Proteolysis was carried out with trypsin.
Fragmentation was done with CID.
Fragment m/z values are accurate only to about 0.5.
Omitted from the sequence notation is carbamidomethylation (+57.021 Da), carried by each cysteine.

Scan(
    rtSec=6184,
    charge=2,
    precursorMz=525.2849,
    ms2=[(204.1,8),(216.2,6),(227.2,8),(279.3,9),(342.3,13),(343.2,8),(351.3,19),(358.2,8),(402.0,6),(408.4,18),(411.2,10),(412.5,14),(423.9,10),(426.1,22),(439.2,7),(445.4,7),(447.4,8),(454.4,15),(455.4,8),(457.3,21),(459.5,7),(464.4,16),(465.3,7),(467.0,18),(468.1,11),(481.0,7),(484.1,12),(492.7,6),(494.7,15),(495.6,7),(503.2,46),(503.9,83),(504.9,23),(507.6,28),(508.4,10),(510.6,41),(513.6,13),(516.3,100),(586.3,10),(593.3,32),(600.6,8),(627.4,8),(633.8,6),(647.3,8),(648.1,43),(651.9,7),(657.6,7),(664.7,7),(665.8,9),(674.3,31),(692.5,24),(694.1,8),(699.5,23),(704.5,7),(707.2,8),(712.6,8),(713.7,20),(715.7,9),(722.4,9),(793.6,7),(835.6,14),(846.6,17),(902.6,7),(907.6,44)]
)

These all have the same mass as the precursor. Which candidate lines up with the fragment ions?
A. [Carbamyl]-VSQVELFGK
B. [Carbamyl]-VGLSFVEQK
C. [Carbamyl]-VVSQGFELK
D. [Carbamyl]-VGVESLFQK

A
Counting the matched b and y ions gives 13 for A, 4 for B, 4 for C and 3 for D.

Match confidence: high
Marked peaks:
516.3: precursor-H2O²⁺
907.6: y8
593.3: y5
692.5: y6
699.5: b6
457.3: b4
351.3: y3
846.6: b7
464.4: y4
454.4: y8²⁺
586.3: b5
204.1: y2
447.4: y4-NH3
358.2: b3